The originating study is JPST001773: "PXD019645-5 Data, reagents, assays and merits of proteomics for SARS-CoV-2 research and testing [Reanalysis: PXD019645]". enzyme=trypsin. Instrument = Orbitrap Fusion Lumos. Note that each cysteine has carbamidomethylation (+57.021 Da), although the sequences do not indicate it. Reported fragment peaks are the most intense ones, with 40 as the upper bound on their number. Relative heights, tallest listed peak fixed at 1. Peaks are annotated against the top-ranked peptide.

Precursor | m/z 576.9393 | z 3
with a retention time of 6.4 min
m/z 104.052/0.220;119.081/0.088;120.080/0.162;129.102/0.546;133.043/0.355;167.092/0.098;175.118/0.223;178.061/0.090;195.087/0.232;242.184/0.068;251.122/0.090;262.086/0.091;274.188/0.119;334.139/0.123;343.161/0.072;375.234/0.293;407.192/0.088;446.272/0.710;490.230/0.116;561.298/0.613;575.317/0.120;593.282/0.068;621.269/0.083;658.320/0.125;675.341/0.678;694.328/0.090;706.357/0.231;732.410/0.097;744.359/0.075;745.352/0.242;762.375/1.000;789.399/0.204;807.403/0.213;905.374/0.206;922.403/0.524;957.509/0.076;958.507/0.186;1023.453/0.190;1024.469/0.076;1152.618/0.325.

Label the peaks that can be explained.
M immonium (104.05), F immonium (120.08), C(cam) immonium (133.04), y1 (175.12), b2 (242.18), internal-TC (262.09), y2 (274.19), internal-GEF (334.14), y3 (375.23), y4 (446.27), y5 (561.30), b5 (575.32), y6-NH3 (658.32), y6 (675.34), b6 (706.36), y7-H2O (744.36), y7-NH3 (745.35), y7 (762.38), b7-H2O (789.40), b7 (807.40), y8-NH3 (905.37), y8 (922.40), y9 (1023.45)

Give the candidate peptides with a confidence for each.
IKGEFMTCSNDATVR 0.98

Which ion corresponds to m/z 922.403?
It is y8 at m/z 922.403: the last 8 residues (CSNDATVR), charge 1+.